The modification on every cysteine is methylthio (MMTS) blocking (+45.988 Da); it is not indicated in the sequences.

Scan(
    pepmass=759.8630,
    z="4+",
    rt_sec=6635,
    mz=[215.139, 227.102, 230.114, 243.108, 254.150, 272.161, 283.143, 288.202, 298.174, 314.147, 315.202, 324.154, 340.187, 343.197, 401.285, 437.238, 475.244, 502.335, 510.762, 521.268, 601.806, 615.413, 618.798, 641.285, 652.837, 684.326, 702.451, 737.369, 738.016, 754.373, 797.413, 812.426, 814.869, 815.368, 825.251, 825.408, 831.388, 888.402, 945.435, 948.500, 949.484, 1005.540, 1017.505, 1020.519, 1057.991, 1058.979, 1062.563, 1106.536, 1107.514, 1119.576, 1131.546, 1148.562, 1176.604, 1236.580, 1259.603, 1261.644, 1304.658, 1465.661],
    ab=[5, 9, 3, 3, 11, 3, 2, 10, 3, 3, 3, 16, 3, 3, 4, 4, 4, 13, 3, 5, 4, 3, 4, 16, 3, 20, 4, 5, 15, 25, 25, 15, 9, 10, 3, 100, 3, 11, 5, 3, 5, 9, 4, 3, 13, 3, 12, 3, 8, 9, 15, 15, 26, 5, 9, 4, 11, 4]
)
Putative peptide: [+42.0106]-SRPEELAPPEIFYNDSEAHKYTGSTR (prob. 99%)
PTMs: acetylation on the N-terminus
Elemental formula: C133H198N36O46
Calculated monoisotopic mass: 3035.4261 Da
Mass error: -1.1 ppm
Intensity explained: 66%
Bonds covered: 14 of 25
Source protein: 18S rRNA (guanine(1575)-N(7))-methyltransferase (BUD23, P25627)
Organism: Saccharomyces cerevisiae
Neutral mass: 3035.423 Da
What each peak is: 521.268 y5, 684.326 y6, 812.426 y7, 949.484 y8, 475.244 y8 2+, 1020.519 y9, 510.762 y9 2+, 1236.580 y11, 618.798 y11 2+, 1465.661 y13, 814.869 y14 2+, 888.402 y15 2+, 1057.991 y18 2+, 1106.536 y19 2+, 738.016 y19 3+, 641.285 b5, 754.373 b6, 825.408 b7, 1148.562 b10, 1261.644 b11, 1131.546 b10-NH3, 797.413 a7, 227.102 int. PE, 324.154 int. PPE, 340.187 int. PEI, 437.238 int. PPEI, 815.368 y14 2+ M+1

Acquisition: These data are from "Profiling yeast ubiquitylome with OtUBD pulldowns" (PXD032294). Sample source (organism): Saccharomyces cerevisiae. Conditions of this sample: material: whole cell lysate, affinity pulldown eluate; medium: YPD; time: mid-exponential phase. Digested with trypsin. Mass spectrometer: Q Exactive.